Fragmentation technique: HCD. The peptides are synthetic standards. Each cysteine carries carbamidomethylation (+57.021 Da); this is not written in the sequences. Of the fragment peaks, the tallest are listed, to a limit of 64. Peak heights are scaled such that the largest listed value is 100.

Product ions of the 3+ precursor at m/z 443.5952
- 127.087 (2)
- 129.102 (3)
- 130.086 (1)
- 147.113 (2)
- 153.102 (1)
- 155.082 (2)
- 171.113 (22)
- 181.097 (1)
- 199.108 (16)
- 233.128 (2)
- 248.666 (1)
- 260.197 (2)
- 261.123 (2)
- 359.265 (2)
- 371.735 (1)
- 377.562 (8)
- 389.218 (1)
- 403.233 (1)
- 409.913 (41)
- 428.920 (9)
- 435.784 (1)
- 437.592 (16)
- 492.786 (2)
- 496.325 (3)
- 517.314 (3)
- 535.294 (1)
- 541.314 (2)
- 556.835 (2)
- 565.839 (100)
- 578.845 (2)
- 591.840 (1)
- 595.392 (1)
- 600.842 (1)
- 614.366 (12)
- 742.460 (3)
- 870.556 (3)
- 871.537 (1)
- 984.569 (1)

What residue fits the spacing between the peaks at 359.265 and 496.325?
Delta = 137.060; match: histidine (H) (residue mass 137.059).

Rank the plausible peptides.
TPPYKFVHVLK [confident]

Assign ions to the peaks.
[(565.839, "y9 2+"), (409.913, "y10 3+"), (171.113, "a2"), (437.592, "parent-H2O 3+"), (199.108, "b2"), (614.366, "y10 2+"), (377.562, "y9 3+"), (496.325, "y4"), (742.460, "y6"), (517.314, "y8 2+"), (129.102, "y1-H2O"), (870.556, "y7"), (147.113, "y1"), (233.128, "internal PY-CO"), (261.123, "internal PY"), (359.265, "y3"), (260.197, "y2"), (595.392, "y5"), (591.840, "b10 2+"), (248.666, "y4 2+"), (389.218, "internal PYK"), (435.784, "y7 2+"), (535.294, "b9 2+"), (181.097, "b2-H2O"), (371.735, "y6 2+"), (130.086, "y1-NH3")]